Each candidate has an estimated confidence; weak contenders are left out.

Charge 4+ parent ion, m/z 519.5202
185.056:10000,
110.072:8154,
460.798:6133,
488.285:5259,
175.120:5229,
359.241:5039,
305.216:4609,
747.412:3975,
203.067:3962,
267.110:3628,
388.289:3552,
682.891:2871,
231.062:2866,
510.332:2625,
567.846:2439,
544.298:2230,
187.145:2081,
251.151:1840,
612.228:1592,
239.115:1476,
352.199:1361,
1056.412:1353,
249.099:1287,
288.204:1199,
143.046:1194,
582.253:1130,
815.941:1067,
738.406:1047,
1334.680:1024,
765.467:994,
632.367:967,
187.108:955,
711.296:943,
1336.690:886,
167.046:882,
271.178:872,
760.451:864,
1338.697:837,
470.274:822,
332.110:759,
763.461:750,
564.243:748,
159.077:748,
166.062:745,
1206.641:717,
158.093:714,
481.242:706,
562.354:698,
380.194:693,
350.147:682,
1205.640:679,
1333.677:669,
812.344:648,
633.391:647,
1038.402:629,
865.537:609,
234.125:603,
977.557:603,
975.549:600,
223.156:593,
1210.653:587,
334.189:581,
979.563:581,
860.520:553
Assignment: DDTLHETEDVK(tmtpro)EAIR (99%)
Modifications: a TMTpro tag on K11; Monoisotopic mass: 2074.0503 Da; Backbone bonds with an ion: 13 of 14; Source protein: Cytochrome b-c1 complex subunit 7 (Uqcrb, Q9D855); Position in protein: 35-49; Observed mass: 2074.052 Da
Ion assignments:
185.056:10000 <none>,
110.072:8154 <imm H>,
460.798:6133 <y5²⁺>,
488.285:5259 <y4>,
175.120:5229 <y1>,
359.241:5039 <y3>,
305.216:4609 <tag ion>,
747.412:3975 <y10²⁺>,
203.067:3962 <a2>,
267.110:3628 <HE internal>,
388.289:3552 <none>,
682.891:2871 <y9²⁺>,
231.062:2866 <b2>,
510.332:2625 <y6²⁺>,
567.846:2439 <y7²⁺>,
544.298:2230 <y11³⁺>,
187.145:2081 <none>,
251.151:1840 <LH internal>,
612.228:1592 <none>,
239.115:1476 <HE-CO internal>,
352.199:1361 <TLH internal>,
1056.412:1353 <b9>,
249.099:1287 <HE-H2O internal>,
288.204:1199 <y2>,
143.046:1194 <none>,
582.253:1130 <b5>,
815.941:1067 <y11²⁺>,
738.406:1047 <y10-H2O²⁺>,
1334.680:1024 <none>,
765.467:994 <none>,
632.367:967 <y8²⁺>,
187.108:955 <none>,
711.296:943 <b6>,
1336.690:886 <none>,
167.046:882 <none>,
271.178:872 <y2-NH3>,
760.451:864 <none>,
1338.697:837 <none>,
470.274:822 <y4-H2O>,
332.110:759 <b3>,
763.461:750 <none>,
564.243:748 <b5-H2O>,
159.077:748 <none>,
166.062:745 <none>,
1206.641:717 <none>,
158.093:714 <y1-NH3>,
481.242:706 <TLHE internal>,
562.354:698 <K(tmtpro)E internal>,
380.194:693 <LHE internal>,
350.147:682 <none>,
1205.640:679 <none>,
1333.677:669 <none>,
812.344:648 <b7>,
633.391:647 <K(tmtpro)EA internal>,
1038.402:629 <b9-H2O>,
865.537:609 <none>,
234.125:603 <none>,
977.557:603 <none>,
975.549:600 <none>,
223.156:593 <LH-CO internal>,
1210.653:587 <none>,
334.189:581 <TLH-H2O internal>,
979.563:581 <none>,
860.520:553 <none>

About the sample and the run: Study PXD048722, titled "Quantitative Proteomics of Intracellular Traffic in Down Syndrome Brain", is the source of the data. The sample originates from Mus musculus. enzyme=trypsin. Analysis was carried out on Orbitrap Fusion.